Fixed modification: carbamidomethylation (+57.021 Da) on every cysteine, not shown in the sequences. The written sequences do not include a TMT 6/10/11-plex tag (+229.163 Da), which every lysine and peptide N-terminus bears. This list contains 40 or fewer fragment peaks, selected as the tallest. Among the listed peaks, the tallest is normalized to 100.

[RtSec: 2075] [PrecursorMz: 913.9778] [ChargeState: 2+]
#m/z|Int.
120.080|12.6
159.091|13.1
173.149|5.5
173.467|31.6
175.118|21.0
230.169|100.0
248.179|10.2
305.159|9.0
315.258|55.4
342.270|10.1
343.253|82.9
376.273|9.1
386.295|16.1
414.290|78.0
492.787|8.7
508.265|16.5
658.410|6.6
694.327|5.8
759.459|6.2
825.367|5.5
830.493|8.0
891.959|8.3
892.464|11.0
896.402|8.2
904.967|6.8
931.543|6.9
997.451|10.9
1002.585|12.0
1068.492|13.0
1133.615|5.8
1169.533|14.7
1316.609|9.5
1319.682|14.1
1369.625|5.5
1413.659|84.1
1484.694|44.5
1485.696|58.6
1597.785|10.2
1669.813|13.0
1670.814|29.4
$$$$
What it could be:
- IAPFTATAMGEWFR 0.99
Modified residues: only the fixed ones | Elemental formula: C83[13C]4H128N19[15N]O21S | Theoretical neutral mass: 1825.9388 Da | Explained intensity: 83% | Organism: Chaetomium thermophilum | Specificity: one end was not made by the enzyme | Order taken from the database: G10-E11, W12-F13
Annotated peaks:
ion	m/z
tag ion	230.169
y12	1413.659
b1	343.253
b2	414.290
y13 iso1	1485.696
a1	315.258
y13	1484.694
y1	175.118
y3	508.265
a2	386.295
y10	1169.533
b11	1319.682
imm. W	159.091
y9	1068.492
imm. F	120.080
b8	1002.585
y8	997.451
y11	1316.609
y2-NH3	305.159
y7	896.402
b6	830.493
b7	931.543
p-H2O^2+	904.967
b4	658.410
b5	759.459
b9	1133.615
y5	694.327
y6	825.367

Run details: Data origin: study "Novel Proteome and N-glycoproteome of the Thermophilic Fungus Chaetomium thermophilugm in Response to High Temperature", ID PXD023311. The origin of the sample is Thermochaetoides thermophila. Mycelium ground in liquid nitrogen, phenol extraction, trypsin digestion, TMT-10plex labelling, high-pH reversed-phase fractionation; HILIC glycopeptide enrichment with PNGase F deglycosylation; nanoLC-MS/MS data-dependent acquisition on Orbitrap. Experimental condition: strain: CGMCC 3.17990; material: mycelium; medium: CCM medium; time: 3 days growth; temperature: 30, 50 and 55 °C mixed in one TMT set; fraction: 12. Peptides were generated by digestion with trypsin. MS instrument: Q Exactive Plus | fragmentation: HCD.